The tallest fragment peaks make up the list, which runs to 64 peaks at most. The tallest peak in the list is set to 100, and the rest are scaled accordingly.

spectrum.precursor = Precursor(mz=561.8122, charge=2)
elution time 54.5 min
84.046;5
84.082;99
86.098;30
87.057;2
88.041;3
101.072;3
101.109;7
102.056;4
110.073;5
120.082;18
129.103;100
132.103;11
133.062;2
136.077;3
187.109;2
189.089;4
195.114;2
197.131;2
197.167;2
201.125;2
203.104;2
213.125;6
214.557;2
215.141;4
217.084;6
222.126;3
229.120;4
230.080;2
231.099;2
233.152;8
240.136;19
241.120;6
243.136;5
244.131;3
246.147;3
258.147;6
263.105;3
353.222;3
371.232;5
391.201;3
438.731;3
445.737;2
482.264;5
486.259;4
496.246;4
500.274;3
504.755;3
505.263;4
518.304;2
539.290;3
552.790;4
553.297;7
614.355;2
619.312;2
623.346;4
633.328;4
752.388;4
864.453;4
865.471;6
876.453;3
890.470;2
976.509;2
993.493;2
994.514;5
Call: KELEKFDTL, 0.99
Modifications: none | Calculated monoisotopic mass: 1121.5968 Da | Precursor error: +11.6 ppm | Intensity explained: 57% | Cleavages seen: 6 of 8 | From protein: Delayed-rectifier potassium channel regulatory subunit KCNS3 (KCNS3, Q9BQ31) | Order not fixed by the main ion series: K5-D7
What each peak is: 84.05: imm. E-H2O, 84.08: imm. K-NH3, 86.10: imm. L/I, 88.04: imm. D, 101.11: a1, 102.06: imm. E, 120.08: imm. F, 132.10: y1, 215.14: y2-H2O, 233.15: y2, 240.14: b2-H2O, 241.12: b2-NH3, 258.15: b2, 353.22: b3-H2O, 371.23: b3, 391.20: internal-KFD, 445.74: b7++, 482.26: b4-H2O, 500.27: b4, 518.30: internal-LEKF, 553.30: precursor-NH3++, 623.35: y5, 752.39: y6, 865.47: y7, 890.47: b7, 976.51: y8-H2O, 994.51: y8
Looks chimeric with: KELDKFDNL, charge 2, m/z 561.30; its peaks: 246.15: y2, 486.26: b4, 614.36: b5, 864.45: y7, 876.45: b7, 993.49: y8

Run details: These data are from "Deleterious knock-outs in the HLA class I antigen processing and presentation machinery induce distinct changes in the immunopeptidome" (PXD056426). Sample source (organism): Homo sapiens. No enzymatic digestion preceded the measurement of these peptides. Instrument = Q Exactive HF; fragmentation = HCD.